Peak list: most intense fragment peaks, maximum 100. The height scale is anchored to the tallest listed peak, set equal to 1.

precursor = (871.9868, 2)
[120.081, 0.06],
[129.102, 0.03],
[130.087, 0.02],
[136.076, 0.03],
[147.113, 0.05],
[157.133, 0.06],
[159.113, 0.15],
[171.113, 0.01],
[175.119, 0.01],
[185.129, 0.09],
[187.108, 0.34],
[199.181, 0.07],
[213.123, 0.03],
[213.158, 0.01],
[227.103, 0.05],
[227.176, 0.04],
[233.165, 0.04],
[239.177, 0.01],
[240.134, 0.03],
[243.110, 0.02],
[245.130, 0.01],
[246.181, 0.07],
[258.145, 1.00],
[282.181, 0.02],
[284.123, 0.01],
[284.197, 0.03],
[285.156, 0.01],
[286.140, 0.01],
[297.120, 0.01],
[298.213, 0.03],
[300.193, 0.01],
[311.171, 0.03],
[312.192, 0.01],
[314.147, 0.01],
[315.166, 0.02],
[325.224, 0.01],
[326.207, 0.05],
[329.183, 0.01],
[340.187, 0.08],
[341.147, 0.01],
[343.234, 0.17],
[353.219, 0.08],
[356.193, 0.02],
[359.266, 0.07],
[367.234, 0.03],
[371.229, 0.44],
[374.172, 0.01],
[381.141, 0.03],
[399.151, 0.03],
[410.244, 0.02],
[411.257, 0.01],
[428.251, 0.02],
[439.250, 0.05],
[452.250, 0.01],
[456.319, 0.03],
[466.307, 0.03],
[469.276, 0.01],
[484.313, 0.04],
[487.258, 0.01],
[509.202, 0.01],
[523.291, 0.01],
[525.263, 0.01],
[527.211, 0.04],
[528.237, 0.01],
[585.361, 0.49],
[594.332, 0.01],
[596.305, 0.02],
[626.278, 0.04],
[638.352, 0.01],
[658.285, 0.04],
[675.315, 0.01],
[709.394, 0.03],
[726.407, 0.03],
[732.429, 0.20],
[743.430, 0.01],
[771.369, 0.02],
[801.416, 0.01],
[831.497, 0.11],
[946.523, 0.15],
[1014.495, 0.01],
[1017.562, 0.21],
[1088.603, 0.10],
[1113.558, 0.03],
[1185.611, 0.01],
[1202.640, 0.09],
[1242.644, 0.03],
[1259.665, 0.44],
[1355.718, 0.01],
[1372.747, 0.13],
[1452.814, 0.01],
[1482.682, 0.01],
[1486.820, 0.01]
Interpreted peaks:
- y1+ +K, 147.11
- y2+ +V, 246.18
- y3+ +L, 359.27
- y5+ +PE, 585.36
- y6+ +F, 732.43
- y7+ +V, 831.50
- y8+ +D, 946.52
- y9+ +A, 1017.56
- y10+ +A, 1088.60
- y11+ +N, 1202.64
- y12+ +G, 1259.67
- y13+ +I, 1372.75
- b2+ +SV, 187.11
- b3+ +A, 258.15
- b4+ +L, 371.23
- b5+ +I, 484.31
- y1-H2O+, 129.10
- y1-NH3+, 130.09
- y11-NH3+, 1185.61
- y12-NH3+, 1242.64
- y13-NH3+, 1355.72
- b3-H2O+, 240.13
- b4-H2O+, 353.22
- b5-H2O+, 466.31
- b7-NH3+, 638.35
- b8-NH3+, 709.39
- a2+, 159.11
- a4+, 343.23
- a5+, 456.32
- int. AL-CO, 157.13
- int. VA, 171.11
- int. AL, 185.13
- int. LI-CO, 199.18
- int. LV, 213.16
- int. PE, 227.10
- int. LI, 227.18
- int. GNA, 243.11
- int. FP, 245.13
- int. VAL, 284.20
- int. IGN, 285.16
- int. ADV, 286.14
- int. ALI, 298.21
- int. GNAA, 314.15
- int. PEL, 340.19
- int. IGNA, 356.19
- int. FPE, 374.17
- int. FPEL, 487.26
- immonium F, 120.08
Sequence: SVALIGNAADVFPELVK
Confidence: 99%
Runners-up: none
Chemical formula: C80H131N19O24
Calculated mass: 1741.9614 Da
Error: -1.4 ppm
Intensity explained: 85%
Backbone bonds with an ion: 14 of 16
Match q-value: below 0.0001
Protein: Urocanate hydratase (hutU, A1AZY3)
Protein positions: 236-252
Species: Paracoccus denitrificans

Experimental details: The sample derives from Paracoccus denitrificans PD1222. Cleavage enzyme: trypsin. Instrument used: Q Exactive.